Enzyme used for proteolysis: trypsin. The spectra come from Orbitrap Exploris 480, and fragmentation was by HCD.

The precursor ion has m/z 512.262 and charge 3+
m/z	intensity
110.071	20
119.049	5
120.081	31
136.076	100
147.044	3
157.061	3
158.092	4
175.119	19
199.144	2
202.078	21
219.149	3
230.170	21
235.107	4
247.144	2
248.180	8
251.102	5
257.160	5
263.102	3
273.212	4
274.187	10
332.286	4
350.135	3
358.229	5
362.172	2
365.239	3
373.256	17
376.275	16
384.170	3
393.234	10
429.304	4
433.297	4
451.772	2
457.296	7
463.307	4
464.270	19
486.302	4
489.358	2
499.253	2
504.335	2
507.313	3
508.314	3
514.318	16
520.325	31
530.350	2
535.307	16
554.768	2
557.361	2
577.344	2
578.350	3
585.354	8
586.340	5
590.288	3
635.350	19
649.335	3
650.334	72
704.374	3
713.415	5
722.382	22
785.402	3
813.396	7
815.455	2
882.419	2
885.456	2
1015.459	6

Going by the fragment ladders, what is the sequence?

Taking the precursor at m/z 512.262 with its charge of 3+, we get a neutral mass of 1533.764 Da.

y ions, from the C-terminus, starting at water plus a proton (19.018):
y1 175.119: +156.101 = R
y2 274.187: +99.068 = V
y3 373.256: +99.069 = V
y4 520.325: +147.069 = F
y5 635.350: +115.025 = D
y6 722.382: +87.032 = S
The last y ion falls 812.39 short of MH+, which corresponds to an unread stretch

For the b series, read from the N-terminus and start from a proton (1.007):
b1 393.234: +392.227 = Y with the terminal +229.16
b2 464.270: +71.036 = A
b3 535.307: +71.037 = A
b4 650.334: +115.027 = D
b5 813.396: +163.062 = Y
b7 1015.459: +202.063 = a gap that fits A + M, or D + S (order open)

The peptide assignment is (tmt)-YAADYSDFVVR, for which the calculated mass is 1533.767 Da.

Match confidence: 99%
Matched peaks:
136.076 → Y immonium
650.334 → b4+
520.325 → y4+
120.081 → F immonium
722.382 → y6+
230.170 → intact tag
635.350 → y5+
175.119 → y1+
464.270 → b2+
373.256 → y3+
535.307 → b3+
274.187 → y2+
393.234 → b1+
813.396 → b5+
1015.459 → b7+
251.102 → internal YS
257.160 → y2-NH3+
235.107 → internal DF-CO
158.092 → y1-NH3+
263.102 → internal DF
507.313 → a3+
704.374 → y6-H2O+
219.149 → internal FV-CO
350.135 → internal ADY
365.239 → a1+
785.402 → a5+
247.144 → internal FV
199.144 → internal VV
362.172 → internal DFV
882.419 → b6-H2O+